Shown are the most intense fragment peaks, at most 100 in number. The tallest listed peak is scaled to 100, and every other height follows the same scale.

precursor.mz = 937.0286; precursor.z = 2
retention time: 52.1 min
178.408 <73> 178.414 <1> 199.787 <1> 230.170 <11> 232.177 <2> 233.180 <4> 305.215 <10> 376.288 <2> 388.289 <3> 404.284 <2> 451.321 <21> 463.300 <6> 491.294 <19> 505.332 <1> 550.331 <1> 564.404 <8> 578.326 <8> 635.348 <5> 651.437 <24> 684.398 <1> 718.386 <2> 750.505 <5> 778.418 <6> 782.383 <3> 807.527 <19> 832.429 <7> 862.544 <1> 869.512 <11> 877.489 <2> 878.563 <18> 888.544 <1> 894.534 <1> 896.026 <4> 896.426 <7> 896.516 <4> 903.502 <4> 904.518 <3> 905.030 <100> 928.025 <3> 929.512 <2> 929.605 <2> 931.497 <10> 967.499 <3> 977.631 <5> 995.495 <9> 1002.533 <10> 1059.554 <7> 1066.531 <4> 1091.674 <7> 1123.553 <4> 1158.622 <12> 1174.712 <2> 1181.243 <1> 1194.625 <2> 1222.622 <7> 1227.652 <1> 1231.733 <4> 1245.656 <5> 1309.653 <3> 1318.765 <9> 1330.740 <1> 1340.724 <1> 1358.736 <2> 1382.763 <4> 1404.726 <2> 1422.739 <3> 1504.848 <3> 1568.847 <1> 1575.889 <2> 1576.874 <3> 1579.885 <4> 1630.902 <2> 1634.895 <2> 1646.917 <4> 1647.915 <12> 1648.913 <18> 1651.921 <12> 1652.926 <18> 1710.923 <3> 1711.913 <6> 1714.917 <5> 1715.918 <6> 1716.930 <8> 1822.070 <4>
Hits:
1) (tmtpro)-WSGM(ox)NVAGVSLK(tmtpro) (confidence 99%)
Matched intensity: 59%
Source protein: L-lactate dehydrogenase A chain (LDHA, P00338)
Organism: Homo sapiens
Measured neutral mass: 1872.043 Da
Peptide ends: one end was not made by the enzyme
Residues the ladder does not order: none
Peak identities: y1+ = 451.321; y2+ = 564.404; y3+ = 651.437; y4+ = 750.505; y5+ = 807.527; y6+ = 878.563; y7+ = 977.631; y8+ = 1091.674; y11+ = 1382.763; b1+ = 491.294; b2+ = 578.326; b3+ = 635.348; b4+ = 782.383; b5+ = 896.426; b6+ = 995.495; b7+ = 1066.531; b8+ = 1123.553; b9+ = 1222.622; b10+ = 1309.653; b11+ = 1422.739; y9-CH4SO+ = 1174.712; y10-CH4SO+ = 1231.733; y11-CH4SO+ = 1318.765; b4-CH4SO+ = 718.386; b5-CH4SO+ = 832.429; b6-CH4SO+ = 931.497; b7-CH4SO+ = 1002.533; b8-CH4SO+ = 1059.554; b9-CH4SO+ = 1158.622; b10-CH4SO+ = 1245.656; b11-CH4SO+ = 1358.736; b11-H2O+ = 1404.726; a1+ = 463.300; a2+ = 550.331; a6+ = 967.499; a9+ = 1194.625; prec-CH4SO++ = 905.030; prec-H2O++ = 928.025; whole tag = 305.215

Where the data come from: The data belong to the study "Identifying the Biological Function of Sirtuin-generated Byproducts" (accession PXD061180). Source species: Homo sapiens. Sample details: strain: HCT116; material: cell lysate; extract: soluble fraction after 48-58 °C heat gradient; multiplexed treatments: water control, O-acetyl-ADP-ribose, ADP-ribose, nicotinamide, NAD, AMP (1 mM each). The digestion used trypsin. Tandem mass spectra were obtained on Orbitrap Fusion Lumos by means of HCD fragmentation.